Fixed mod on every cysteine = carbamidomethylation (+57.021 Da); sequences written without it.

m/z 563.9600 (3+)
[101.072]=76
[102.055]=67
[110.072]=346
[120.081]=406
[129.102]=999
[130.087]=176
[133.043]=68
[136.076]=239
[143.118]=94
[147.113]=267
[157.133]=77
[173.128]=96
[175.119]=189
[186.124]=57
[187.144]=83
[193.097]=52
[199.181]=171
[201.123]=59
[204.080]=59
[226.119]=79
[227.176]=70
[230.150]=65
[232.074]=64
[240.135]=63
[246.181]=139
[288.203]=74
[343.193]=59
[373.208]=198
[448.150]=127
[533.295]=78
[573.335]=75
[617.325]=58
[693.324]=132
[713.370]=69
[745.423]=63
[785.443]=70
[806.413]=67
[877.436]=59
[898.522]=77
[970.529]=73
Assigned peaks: 147.113 -> y1 +K, 246.181 -> y2 +V, 533.295 -> y5 +ATD, 693.324 -> y6 +C, 806.413 -> y7 +L, 877.436 -> y8 +A, 129.102 -> y1-H2O, 130.087 -> y1-NH3, 343.193 -> y3-H2O, 448.150 -> internal-CATD, 110.072 -> imm. H, 120.081 -> imm. F, 133.043 -> imm. C(cam)
Proposed sequence: KHAQ(+0.98)TFVALCATDVK
Assignment confidence: moderate, 75%
Also possible: KHAQTFVALCATDVK via the M+1 peak (very weak, 15%)
Organism: Homo sapiens
Precursor neutral mass: 1688.858 Da

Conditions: The sample comes from Homo sapiens. Enzyme: trypsin. The peptide ions were fragmented by HCD.